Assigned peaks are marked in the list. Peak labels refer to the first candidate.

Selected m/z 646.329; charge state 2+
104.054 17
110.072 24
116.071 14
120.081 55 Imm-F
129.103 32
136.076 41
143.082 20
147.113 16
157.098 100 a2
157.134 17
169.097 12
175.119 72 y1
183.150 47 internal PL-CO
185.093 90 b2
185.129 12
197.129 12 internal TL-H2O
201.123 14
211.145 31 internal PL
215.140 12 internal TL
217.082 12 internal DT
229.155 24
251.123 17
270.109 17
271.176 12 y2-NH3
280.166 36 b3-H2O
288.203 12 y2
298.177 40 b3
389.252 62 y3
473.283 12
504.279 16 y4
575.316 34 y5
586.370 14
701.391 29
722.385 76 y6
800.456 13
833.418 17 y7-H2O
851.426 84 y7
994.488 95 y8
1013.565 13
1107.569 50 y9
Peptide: SPLE(+14.02)EFADTLR, 0.90
PTMs: methylation on E4; Molecular formula: C57H90N14O20; Monoisotopic mass: 1290.6456 Da; Share of listed intensity explained: 73%; From protein: Small ribosomal subunit protein uS5 (NCU06047, Q7S503); Neutral mass: 1290.643 Da; Residues whose order the peaks leave open: S1-P2

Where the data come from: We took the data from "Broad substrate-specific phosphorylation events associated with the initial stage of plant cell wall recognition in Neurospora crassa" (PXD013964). Origin (species): Neurospora crassa. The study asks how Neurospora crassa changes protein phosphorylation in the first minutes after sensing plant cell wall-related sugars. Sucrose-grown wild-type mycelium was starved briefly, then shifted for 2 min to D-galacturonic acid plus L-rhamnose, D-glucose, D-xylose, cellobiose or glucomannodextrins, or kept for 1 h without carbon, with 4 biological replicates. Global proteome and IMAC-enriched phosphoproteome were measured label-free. Experimental condition: strain: FGSC 2489; genotype: wild type; medium: Vogel's salts, pre-grown on 2% sucrose; treatment: cellobiose; dose: 0.5%; time: 2 minute. Digestion of the proteins employed trypsin. The experiment used Q Exactive as its mass spectrometer.